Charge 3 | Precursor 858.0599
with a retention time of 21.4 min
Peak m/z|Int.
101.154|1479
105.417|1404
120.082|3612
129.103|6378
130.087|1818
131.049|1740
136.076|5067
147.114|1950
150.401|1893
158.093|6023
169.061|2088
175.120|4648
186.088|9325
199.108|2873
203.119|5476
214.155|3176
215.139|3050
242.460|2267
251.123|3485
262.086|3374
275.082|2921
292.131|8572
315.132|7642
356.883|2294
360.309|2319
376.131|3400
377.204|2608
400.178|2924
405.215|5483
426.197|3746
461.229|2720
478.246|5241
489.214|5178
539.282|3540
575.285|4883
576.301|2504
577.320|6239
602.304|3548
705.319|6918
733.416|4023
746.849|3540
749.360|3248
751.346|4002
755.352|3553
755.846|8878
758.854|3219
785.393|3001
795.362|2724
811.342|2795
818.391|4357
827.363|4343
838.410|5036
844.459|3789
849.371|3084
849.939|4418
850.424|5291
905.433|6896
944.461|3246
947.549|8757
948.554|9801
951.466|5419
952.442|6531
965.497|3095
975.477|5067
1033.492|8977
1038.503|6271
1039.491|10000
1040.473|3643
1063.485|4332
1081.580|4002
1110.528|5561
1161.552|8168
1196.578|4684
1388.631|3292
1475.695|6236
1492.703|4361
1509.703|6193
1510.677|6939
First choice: NAEFLTC[Carbamidomethyl]NIPTSNASNNM[Oxidation]VTTEK
Conf.: confident
Modifications: carbamidomethylation on C7 and oxidation on M18
Formula: C105H170N30O41S2
Calculated monoisotopic mass: 2571.1581 Da
Bonds covered: 12 of 22
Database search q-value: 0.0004
Organism: Homo sapiens
Precursor neutral mass: 2571.158 Da
Identified fragments: y9 1039.491, b2 186.088, b3 315.132, y8 952.442, y1-H2O 129.103, y5 577.320, y14 1509.703, a2 158.093, y10 1110.528, y4 478.246, internal LTC[Carbamidomethyl]N 489.214, y9-CH4SO 975.477, y7 838.410, b5 575.285, b9 1063.485, immonium F 120.082, y14^2 755.352, y14-NH3^2 746.849, internal TC[Carbamidomethyl]N 376.131, y4-NH3 461.229, y3 377.204, b2-NH3 169.061, y1 147.114, y1-NH3 130.087
Probable second peptide in the scan: QISNLQQSISDAEQR (2+), giving y1 175.120, y6 705.319, y8 905.433, y9 1033.492, y10 1161.552

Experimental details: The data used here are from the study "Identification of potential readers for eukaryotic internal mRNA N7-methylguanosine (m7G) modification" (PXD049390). The sample was prepared from Homo sapiens. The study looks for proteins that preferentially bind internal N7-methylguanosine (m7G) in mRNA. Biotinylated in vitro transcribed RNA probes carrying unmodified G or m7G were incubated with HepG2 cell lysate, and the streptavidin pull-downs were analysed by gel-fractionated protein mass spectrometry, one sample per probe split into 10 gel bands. Protease: trypsin. MS/MS acquired on Orbitrap Fusion Lumos.